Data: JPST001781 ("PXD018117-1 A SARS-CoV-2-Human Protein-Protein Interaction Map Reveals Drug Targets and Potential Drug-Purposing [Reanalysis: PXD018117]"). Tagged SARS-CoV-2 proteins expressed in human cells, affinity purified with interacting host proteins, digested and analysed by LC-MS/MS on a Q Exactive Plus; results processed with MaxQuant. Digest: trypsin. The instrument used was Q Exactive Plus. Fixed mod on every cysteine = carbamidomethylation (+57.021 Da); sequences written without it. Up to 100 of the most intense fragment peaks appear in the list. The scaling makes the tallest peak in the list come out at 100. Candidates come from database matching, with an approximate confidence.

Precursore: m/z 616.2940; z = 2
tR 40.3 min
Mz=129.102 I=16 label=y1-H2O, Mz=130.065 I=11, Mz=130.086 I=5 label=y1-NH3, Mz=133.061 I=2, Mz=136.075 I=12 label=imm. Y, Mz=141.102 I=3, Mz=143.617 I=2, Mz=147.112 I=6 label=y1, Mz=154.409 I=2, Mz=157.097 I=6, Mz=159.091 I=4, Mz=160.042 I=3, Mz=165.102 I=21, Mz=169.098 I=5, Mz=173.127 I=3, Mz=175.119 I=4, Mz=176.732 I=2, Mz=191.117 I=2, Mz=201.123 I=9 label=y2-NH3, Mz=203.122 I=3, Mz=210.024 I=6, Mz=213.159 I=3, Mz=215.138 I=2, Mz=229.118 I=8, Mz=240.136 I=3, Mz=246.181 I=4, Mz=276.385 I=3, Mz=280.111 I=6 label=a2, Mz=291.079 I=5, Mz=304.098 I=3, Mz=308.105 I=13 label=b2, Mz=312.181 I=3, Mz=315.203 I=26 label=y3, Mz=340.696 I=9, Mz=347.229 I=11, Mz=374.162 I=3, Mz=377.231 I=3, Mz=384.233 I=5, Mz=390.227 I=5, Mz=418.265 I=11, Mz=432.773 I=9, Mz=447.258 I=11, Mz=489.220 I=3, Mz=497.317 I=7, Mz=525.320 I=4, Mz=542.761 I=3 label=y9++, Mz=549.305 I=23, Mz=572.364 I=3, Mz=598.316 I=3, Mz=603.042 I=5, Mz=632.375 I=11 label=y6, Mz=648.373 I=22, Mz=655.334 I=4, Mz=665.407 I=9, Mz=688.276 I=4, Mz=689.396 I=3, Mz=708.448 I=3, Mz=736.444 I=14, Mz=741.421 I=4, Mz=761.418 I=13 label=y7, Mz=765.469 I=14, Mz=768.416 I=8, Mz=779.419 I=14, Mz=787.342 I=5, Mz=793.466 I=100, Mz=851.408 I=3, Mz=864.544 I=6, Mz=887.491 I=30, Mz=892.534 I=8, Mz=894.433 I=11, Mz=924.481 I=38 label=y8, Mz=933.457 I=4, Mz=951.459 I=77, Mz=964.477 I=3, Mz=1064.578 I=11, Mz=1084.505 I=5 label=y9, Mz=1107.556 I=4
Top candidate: FCYEGFLPAK
Confidence: 0.99
Next best: none
Formula: C59H82N12O15S; Intensity explained: 22%; Cleavages seen: 6 of 9; Measured neutral mass: 1230.573 Da